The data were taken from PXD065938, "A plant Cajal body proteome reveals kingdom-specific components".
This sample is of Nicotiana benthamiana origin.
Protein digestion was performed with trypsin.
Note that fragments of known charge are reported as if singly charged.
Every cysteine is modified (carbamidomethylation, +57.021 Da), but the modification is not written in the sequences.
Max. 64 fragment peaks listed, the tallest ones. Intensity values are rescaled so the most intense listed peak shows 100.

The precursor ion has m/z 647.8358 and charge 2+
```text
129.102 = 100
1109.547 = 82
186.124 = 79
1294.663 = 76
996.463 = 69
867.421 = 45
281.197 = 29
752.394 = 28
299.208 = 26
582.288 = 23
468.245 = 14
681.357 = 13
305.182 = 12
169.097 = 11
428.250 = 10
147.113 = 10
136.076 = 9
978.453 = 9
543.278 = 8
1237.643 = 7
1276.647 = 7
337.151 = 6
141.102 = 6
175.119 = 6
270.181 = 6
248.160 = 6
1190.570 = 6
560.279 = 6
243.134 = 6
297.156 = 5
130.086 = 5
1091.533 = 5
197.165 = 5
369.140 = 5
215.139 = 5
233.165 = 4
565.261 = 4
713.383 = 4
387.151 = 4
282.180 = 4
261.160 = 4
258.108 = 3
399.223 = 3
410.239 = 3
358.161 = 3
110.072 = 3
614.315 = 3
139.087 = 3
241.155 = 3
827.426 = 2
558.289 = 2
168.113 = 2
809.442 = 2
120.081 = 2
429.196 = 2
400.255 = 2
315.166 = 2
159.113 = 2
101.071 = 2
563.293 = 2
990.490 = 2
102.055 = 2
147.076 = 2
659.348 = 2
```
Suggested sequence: GKLEDAVNYGTK
Probability: 0.99
Mods: none
Chemical formula: C56H91N15O20
Mass error: +0.4 ppm
Intensity explained: 88%
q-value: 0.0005
Precursor neutral mass: 1293.657 Da
Ions assigned: E immonium = 102.055, y_1-H2O = 129.102, y_1-NH3 = 130.086, Y immonium = 136.076, y_1 = 147.113, b_2-H2O = 168.113, b_2-NH3 = 169.097, b_2 = 186.124, int(LE-CO) = 215.139, int(LE) = 243.134, y_2 = 248.160, b_3-H2O = 281.197, b_3-NH3 = 282.180, b_3 = 299.208, y_3 = 305.182, int(LED) = 358.161, a_4 = 400.255, b_4-H2O = 410.239, b_4 = 428.250, int(LEDA) = 429.196, y_4 = 468.245, b_5 = 543.278, y_5-NH3 = 565.261, y_5 = 582.288, b_6 = 614.315, y_6 = 681.357, b_7 = 713.383, y_7 = 752.394, b_8 = 827.426, y_8 = 867.421, y_9-H2O = 978.453, b_9 = 990.490, y_9 = 996.463, y_10-H2O = 1091.533, y_10 = 1109.547, y_11 = 1237.643, precursor = 1294.663